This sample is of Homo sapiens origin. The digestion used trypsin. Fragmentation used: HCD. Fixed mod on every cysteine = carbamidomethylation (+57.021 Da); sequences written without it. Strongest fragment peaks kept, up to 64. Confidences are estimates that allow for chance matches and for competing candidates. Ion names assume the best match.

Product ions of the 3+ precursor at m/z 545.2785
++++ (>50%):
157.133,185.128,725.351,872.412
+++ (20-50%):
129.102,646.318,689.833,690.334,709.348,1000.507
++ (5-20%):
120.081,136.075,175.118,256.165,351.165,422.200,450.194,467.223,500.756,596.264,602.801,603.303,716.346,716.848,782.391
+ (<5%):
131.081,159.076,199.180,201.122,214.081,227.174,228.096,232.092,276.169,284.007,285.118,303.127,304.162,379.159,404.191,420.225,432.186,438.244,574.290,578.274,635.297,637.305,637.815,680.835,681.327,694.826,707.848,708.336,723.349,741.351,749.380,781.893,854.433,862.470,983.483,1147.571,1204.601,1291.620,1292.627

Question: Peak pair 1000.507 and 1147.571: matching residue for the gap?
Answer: The spacing comes out at 147.064. That corresponds to phenylalanine (F), residue mass 147.068.

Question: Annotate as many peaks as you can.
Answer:
- 175.118: y1
- 304.162: y2
- 467.223: y3
- 596.264: y4
- 709.348: y5
- 872.412: y6
- 1000.507: y7
- 500.756: y7^2
- 1147.571: y8
- 574.290: y8^2
- 1204.601: y9
- 602.801: y9^2
- 1291.620: y10
- 646.318: y10^2
- 689.833: y11^2
- 725.351: y12^2
- 781.893: y13^2
- 185.128: b2
- 256.165: b3
- 450.194: y3-NH3
- 983.483: y7-NH3
- 637.305: y10-H2O^2
- 716.346: y12-H2O^2
- 157.133: a2
- 131.081: int(AS-CO)
- 159.076: int(AS)
- 214.081: int(SSG-H2O)
- 232.092: int(SSG)
- 276.169: int(FK)
- 303.127: int(ASSG)
- 379.159: int(SSGF)
- 420.225: int(SGFK)
- 120.081: immonium F
- 136.075: immonium Y
- 603.303: y9^2+i
- 690.334: y11^2+i
- 716.848: y12-H2O^2+i
- 782.391: y13^2+i
- 1292.627: y10+i

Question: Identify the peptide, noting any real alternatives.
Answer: ALASSGFKYLEYER
Estimated confidence: firm, 99%
Other possibilities: none

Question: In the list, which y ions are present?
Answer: y1, y2, y3, y4, y5, y6, y7, y8, y9, y10, y11, y12 and y13.

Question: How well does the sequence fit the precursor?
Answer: The computed m/z is 545.2789; the error is therefore -0.7 ppm.

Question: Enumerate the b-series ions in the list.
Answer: b2 and b3.

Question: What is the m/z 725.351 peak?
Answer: Identity of m/z 725.351: y12^2 - the last 12 residues (ASSGFKYLEYER), charge 2+.